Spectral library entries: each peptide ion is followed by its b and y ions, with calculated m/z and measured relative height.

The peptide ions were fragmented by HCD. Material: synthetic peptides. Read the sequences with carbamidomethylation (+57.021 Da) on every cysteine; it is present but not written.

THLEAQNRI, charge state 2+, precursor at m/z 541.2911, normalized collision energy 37
132.102 1 y1
239.114 86 b2
288.203 1 y2
352.198 18 b3
402.246 3 y3
475.744 1 b8++
481.241 3 b4
490.767 14 y8++
530.305 4 y4
552.278 1 b5
601.342 29 y5
680.336 1 b6
730.384 89 y6
843.468 100 y7
980.527 1 y8

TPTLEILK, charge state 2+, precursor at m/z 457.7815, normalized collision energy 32
147.113 27 y1
199.108 23 b2
260.197 16 y2
300.155 2 b3
308.207 1 y5++
358.731 1 y6++
373.281 10 y3
407.258 100 y7++
413.239 3 b4
502.324 16 y4
542.282 7 b5
615.408 27 y5
655.366 3 b6
716.455 58 y6
768.450 1 b7
813.508 14 y7

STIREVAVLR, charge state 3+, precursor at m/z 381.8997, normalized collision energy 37
175.119 100 y1
189.087 16 b2
229.640 2 b4++
288.203 50 y2
387.271 45 y3
421.764 20 y7++
458.309 67 y4
478.306 73 y8++
528.830 25 y9++
557.377 20 y5
587.315 31 b5
686.420 34 y6
757.420 5 b7

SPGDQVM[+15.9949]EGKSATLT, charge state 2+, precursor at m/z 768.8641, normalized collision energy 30
120.066 15 y1
185.092 51 b2
233.150 57 y2
242.114 52 b3
334.197 11 y3
357.140 90 b4
405.234 3 y4
485.199 69 b5
492.266 5 y5
523.235 9 b10++
566.751 17 b11++
584.267 100 b6
602.269 21 b12++
620.361 12 y6
648.311 6 y12++
652.793 43 b13++
676.822 2 y13++
677.383 40 y7
709.335 43 b14++
725.348 48 y14++
731.303 34 b7
806.425 28 y8
860.345 32 b8
917.367 20 b9
953.461 56 y9
1045.462 25 b10
1052.529 26 y10
1132.494 7 b11
1180.588 9 y11
1203.531 17 b12
1295.615 5 y12
1304.579 15 b13
1352.636 16 y13
1417.663 2 b14

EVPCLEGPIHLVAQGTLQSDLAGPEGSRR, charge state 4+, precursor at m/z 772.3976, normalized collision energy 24
175.119 1 y1
229.118 4 b2
326.171 1 b3
471.759 2 y9++
623.318 1 b11++
693.360 1 y13++
698.035 1 y20+++
701.369 1 y6
708.371 1 b13++
743.884 1 y14++
758.390 2 y7
772.395 100 y15++
772.401 100 b14++
787.087 4 y23+++
830.102 3 y24+++
836.424 3 y16++
867.796 4 y25+++
871.943 6 y17++
921.140 3 y26+++
921.477 9 y18++
953.491 17 y27+++
978.019 2 y19++
1046.548 1 y20++